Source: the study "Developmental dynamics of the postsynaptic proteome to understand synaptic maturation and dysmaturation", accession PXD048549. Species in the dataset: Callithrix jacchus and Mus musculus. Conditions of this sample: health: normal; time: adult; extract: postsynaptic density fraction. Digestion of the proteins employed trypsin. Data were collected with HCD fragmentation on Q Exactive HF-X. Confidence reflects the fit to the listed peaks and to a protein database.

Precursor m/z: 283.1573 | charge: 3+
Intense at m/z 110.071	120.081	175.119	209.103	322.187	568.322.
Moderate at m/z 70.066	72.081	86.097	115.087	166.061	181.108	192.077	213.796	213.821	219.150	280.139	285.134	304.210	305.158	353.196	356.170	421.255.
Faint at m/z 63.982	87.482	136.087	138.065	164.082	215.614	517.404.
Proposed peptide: AAHFVFR
Confidence in the match: 0.99
Formula: C41H58N12O8; Theoretical neutral mass: 846.4501 Da; Explained intensity: 74%; Cleavages seen: 5 of 6; Precursor neutral mass: 846.450 Da
Ion assignments: 72.081 = imm V, 110.071 = imm H, 115.087 = a2, 120.081 = imm F, 175.119 = y1, 181.108 = internal AH-CO, 209.103 = internal AH, 280.139 = b3, 285.134 = internal HF, 305.158 = y2-NH3, 322.187 = y2, 353.196 = y5²⁺, 356.170 = internal AHF, 421.255 = y3, 568.322 = y4